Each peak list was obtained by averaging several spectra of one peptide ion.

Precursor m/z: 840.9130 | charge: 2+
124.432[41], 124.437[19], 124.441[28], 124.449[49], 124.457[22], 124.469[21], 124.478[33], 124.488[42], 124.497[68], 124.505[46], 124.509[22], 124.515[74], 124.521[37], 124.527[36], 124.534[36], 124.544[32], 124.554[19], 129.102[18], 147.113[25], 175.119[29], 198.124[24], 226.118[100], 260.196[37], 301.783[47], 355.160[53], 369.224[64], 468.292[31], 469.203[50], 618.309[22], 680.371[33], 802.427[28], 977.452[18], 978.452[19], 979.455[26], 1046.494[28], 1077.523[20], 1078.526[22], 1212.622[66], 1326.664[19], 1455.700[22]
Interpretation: PQENPNAQAIQDDLK
ID confidence: 99%
PTMs: none; Elemental formula: C70H113N21O27; Calculated mass: 1679.8115 Da; Bond coverage: 7 of 14; Protein: Intermembrane phospholipid transport system lipoprotein MlaA (mlaA, P76506); Protein positions: 232-246; Order not fixed by the main ion series: P1-Q2, P5-Q8, A9-I10, Q11-D13
Identified fragments: y1-H2O at 129.102; y1 at 147.113; a2 at 198.124; b2 at 226.118; y2 at 260.196; b3 at 355.160; b4 at 469.203; y5 at 618.309; y7 at 802.427; b10-NH3 at 1046.494; y11 at 1212.622; y12 at 1326.664; y13 at 1455.700

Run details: Source species: Escherichia coli. The method of fragmentation was HCD.